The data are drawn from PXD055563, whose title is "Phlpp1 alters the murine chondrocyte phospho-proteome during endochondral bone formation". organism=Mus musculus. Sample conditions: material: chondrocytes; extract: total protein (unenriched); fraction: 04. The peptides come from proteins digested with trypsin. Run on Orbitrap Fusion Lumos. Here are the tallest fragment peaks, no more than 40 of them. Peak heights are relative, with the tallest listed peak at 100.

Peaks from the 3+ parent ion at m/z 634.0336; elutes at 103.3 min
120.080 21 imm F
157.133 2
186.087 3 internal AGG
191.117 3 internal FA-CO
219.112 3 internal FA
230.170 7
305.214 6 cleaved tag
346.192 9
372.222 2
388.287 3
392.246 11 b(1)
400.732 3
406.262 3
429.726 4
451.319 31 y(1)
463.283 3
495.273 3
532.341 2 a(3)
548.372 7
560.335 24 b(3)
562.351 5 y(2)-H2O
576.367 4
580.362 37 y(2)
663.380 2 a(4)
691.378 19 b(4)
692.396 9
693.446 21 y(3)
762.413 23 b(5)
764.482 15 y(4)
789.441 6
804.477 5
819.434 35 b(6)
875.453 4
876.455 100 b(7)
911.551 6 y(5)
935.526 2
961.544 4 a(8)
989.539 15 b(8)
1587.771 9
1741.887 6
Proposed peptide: (+304.21)-SPAMAGGLFAIEK(+304.21) (firm, 99%)
Modified residues: a TMTpro tag on the N-terminus and a TMTpro tag on K13 | Calculated monoisotopic mass: 1899.0785 Da | Share of listed intensity explained: 81% | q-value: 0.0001 | Protein: N-acetylgalactosaminyltransferase 7 (Galnt7, Q80VA0) | Neutral mass: 1899.079 Da